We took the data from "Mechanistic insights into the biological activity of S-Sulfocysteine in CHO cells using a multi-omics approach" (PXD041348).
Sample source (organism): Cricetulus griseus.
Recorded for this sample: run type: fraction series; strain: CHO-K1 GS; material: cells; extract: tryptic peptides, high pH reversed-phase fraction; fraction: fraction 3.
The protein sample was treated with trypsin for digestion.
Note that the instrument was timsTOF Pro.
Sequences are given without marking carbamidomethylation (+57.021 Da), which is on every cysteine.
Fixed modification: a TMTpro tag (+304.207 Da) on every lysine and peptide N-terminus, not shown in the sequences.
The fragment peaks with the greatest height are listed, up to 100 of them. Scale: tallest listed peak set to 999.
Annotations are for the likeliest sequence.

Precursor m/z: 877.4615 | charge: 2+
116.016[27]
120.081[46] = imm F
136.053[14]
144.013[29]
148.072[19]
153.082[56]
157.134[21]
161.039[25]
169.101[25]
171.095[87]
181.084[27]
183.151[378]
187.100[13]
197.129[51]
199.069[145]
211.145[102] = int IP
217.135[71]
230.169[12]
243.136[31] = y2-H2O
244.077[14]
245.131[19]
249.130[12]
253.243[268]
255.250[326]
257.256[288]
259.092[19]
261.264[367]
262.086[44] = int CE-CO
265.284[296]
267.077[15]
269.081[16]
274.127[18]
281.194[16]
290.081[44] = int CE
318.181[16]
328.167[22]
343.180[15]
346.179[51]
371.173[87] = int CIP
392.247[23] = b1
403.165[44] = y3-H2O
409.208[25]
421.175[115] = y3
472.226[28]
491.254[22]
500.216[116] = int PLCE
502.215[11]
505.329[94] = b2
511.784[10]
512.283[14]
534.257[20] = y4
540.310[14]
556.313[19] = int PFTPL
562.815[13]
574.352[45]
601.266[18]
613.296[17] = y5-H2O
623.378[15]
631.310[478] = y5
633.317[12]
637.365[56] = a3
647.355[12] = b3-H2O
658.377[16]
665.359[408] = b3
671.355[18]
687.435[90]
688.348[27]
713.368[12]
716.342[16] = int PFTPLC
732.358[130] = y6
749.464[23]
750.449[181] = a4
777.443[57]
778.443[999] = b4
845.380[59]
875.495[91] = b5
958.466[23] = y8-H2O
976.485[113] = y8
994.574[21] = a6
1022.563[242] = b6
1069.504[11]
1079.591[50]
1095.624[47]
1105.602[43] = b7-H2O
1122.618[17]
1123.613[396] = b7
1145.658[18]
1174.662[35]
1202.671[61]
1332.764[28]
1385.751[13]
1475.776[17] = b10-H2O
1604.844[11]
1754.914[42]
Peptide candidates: {"SLCIPFTPLCEL": 0.99}
Formula: C73[13C]7H129N15[15N]2O22S2
Calculated monoisotopic mass: 1752.9115 Da
Precursor mass error: -1.7 ppm
Bonds covered: 9 of 11
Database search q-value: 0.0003
Stretches of unproven order: C10-L12